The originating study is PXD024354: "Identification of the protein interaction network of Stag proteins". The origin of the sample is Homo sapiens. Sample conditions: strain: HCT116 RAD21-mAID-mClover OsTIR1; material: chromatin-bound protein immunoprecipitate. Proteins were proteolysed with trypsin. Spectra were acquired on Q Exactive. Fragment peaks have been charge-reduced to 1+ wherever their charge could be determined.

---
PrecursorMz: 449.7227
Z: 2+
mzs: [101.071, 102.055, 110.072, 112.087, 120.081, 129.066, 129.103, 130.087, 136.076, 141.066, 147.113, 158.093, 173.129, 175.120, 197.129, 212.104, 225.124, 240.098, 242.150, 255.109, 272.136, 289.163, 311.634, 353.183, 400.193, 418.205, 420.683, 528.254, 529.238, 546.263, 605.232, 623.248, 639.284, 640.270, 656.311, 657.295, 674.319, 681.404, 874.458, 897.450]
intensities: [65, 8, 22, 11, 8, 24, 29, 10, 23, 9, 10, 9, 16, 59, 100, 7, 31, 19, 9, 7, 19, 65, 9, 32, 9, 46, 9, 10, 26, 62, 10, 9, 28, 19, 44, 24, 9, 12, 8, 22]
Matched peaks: y1 +R (175.120), y2 +N (289.163), y3 +E (418.205), y4 +Q (546.263), y5 +Q (674.319), b2 +[Gln->pyro-Glu]-QL (225.124), b3 +Q (353.183), y1-NH3 (158.093), y2-NH3 (272.136), y3-H2O (400.193), y4-H2O (528.254), y4-NH3 (529.238), y5-H2O (656.311), y5-NH3 (657.295), a2 (197.129), LQ internal (242.150), imm(Q) (101.071), imm(E) (102.055), imm(R-NH3) (112.087)
Matches: {"[Gln->pyro-Glu]-QLQQENR": "confident"}
Calculated mass: 897.4304 Da; Explained intensity: 67%; From protein: Structural maintenance of chromosomes protein 3 (SMC3, Q9UQE7)